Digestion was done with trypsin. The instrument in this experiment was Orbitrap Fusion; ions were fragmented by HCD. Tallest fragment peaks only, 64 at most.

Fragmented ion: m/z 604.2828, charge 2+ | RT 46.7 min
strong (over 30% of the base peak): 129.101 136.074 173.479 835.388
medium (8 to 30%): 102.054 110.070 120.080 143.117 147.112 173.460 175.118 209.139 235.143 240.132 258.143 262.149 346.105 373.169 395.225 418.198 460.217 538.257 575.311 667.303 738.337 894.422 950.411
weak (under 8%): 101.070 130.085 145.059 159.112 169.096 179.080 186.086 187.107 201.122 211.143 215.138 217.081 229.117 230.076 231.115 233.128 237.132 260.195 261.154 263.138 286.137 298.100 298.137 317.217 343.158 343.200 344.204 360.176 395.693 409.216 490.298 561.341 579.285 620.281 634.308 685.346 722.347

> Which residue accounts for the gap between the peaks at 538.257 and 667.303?
The gap comes to 129.046. The residue that fits is glutamate (E), residue mass 129.043.

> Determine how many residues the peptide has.
11 amino acid residues.

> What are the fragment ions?
* 175.12 = y1 +R
* 409.22 = y3 +YA
* 538.26 = y4 +E
* 667.30 = y5 +E
* 738.34 = y6 +A
* 835.39 = y7 +P
* 418.20 = y7^2
* 950.41 = y8 +D
* 145.06 = b2 +SG
* 258.14 = b3 +L
* 373.17 = b4 +D
* 240.13 = b3-18
* 286.14 = int. GLD
* 298.14 = int. PAE
* 102.05 = imm(E)
* 136.07 = imm(Y)

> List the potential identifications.
SGLDPAEEYAR (confidence 99%)

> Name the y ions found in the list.
y1, y3, y4, y5, y6, y7 and y8.

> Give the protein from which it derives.
Thimet oligopeptidase (ROHU_014246, A0A498LQ71), residues 565 to 575; number of other genes with the same peptide: 1.